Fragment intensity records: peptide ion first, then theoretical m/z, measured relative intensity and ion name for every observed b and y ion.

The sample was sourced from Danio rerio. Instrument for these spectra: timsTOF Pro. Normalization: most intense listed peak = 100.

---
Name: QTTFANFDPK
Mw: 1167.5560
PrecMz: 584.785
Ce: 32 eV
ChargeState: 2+
moz: [230.1135, 620.3038, 244.1656, 506.2609, 359.1925, 691.3409, 331.1612, 1040.5048, 838.4094, 939.4570]
abundance: [100, 100, 98, 97, 86, 67, 62, 56, 51, 17]
annotation: ["b2", "y5", "y2", "y4", "y3", "y6", "b3", "y9", "y7", "y8"]

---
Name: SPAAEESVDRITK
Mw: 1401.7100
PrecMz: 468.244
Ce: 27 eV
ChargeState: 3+
moz: [366.2242, 574.3013, 658.3463, 609.8199, 538.7828, 456.2089, 409.7402, 474.2614, 585.2515, 632.3726, 517.3456, 256.1292, 731.4410, 521.7437, 1076.5582, 818.4730, 361.2445, 672.2835, 1218.6324, 1147.5953, 947.5156]
abundance: [100, 91, 88, 87, 83, 74, 72, 68, 60, 53, 44, 43, 43, 39, 37, 33, 27, 23, 22, 21, 12]
annotation: ["y6 2+", "y10 2+", "y12 2+", "y11 2+", "y9 2+", "b5", "y7 2+", "y8 2+", "b6", "y5", "y4", "b3", "y6", "b10 2+", "y9", "y7", "y3", "b7", "y11", "y10", "y8"]

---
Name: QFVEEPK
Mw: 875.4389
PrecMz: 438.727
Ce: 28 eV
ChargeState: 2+
moz: [244.1656, 601.3192, 276.1343, 748.3876, 375.2027, 502.2508, 373.2082, 730.3406]
abundance: [100, 55, 37, 34, 34, 33, 20, 16]
annotation: ["y2", "y5", "b2", "y6", "b3", "y4", "y3", "b6"]

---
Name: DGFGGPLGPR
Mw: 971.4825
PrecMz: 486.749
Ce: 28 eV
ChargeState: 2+
moz: [653.3729, 329.1932, 596.3515, 539.3300, 442.2773, 272.1717, 320.1241, 377.1456, 531.2198, 434.1670, 857.4628, 644.3038, 800.4413]
abundance: [100, 32, 27, 27, 14, 11, 9, 8, 6, 3, 3, 3, 3]
annotation: ["y7", "y3", "y6", "y5", "y4", "y2", "b3", "b4", "b6", "b5", "y9", "b7", "y8"]

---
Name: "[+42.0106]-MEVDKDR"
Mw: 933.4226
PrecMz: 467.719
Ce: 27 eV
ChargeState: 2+
moz: [533.2678, 632.3362, 761.3788, 418.2408, 290.1459, 402.1693, 303.1009, 760.3182]
abundance: [100, 85, 64, 48, 10, 9, 9, 6]
annotation: ["y4", "y5", "y6", "y3", "y2", "b3", "b2", "b6"]

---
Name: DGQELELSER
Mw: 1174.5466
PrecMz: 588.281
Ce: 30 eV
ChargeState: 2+
moz: [633.3203, 504.2776, 875.4469, 430.1569, 301.1143, 746.4043, 391.1936, 543.2409, 304.1616, 672.2835, 785.3676, 1003.5055]
abundance: [100, 81, 69, 59, 58, 58, 50, 27, 19, 16, 11, 11]
annotation: ["y5", "y4", "y7", "b4", "b3", "y6", "y3", "b5", "y2", "b6", "b7", "y8"]